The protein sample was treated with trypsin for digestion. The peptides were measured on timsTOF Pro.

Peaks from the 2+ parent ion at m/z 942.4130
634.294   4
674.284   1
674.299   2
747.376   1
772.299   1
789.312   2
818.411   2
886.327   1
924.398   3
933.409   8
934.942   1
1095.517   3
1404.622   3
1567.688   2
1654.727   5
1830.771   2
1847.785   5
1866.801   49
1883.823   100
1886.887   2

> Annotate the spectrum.
634.294 is y5, 747.376 is y6 +L, 818.411 is y7 +A, 1095.517 is y9 +NY, 674.299 is y11²⁺ +HD, 1404.622 is y12 +G, 1567.688 is y13 +Y, 1654.727 is y14 +S, 674.284 is b6, 789.312 is b7 +D, 886.327 is b8-NH3, 933.409 is p-H2O²⁺, 1883.823 is p

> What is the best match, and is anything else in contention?
QTSYGHDNYALSWDAR
Confidence: 99%

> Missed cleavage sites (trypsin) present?
Missed cleavages: none.

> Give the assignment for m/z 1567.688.
m/z 1567.688 is assigned as y13, that is, the last 13 residues (YGHDNYALSWDAR), charge 1+.

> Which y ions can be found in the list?
y5, y6, y7, y9, y11, y12, y13 and y14.

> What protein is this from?
Uncharacterized LOC116054692 (LOC116054692, A0A8C9Y2M6, Sander lucioperca), residues 350 to 365.